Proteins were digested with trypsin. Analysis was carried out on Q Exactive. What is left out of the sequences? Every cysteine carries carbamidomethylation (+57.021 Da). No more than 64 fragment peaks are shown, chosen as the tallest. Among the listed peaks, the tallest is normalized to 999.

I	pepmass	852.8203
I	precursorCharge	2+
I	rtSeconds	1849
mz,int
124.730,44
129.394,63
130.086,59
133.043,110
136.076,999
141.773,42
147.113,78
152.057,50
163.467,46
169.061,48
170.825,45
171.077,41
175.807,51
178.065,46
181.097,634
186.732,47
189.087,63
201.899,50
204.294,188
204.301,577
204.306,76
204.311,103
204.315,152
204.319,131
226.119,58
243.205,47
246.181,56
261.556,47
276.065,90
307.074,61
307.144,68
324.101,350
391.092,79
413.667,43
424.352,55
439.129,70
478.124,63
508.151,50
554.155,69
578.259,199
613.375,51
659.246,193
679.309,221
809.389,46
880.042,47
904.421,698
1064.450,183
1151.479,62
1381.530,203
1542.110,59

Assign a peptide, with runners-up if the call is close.
YCDDSCPQTCGDVK
P(correct): 99%

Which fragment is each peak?
147.113	y1
246.181	y2
578.259	y5
679.309	y6
904.421	y8
1064.450	y9
1151.479	y10
1381.530	y12
324.101	b2
439.129	b3
554.155	b4
130.086	y1-NH3
226.119	int PQ
276.065	int CD
391.092	int CDD
478.124	int CDDS
659.246	int PQTCGD
133.043	immonium C(cam)
136.076	immonium Y

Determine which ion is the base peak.
The peak at m/z 136.076 comes from immonium Y, that is, the immonium ion of tyrosine.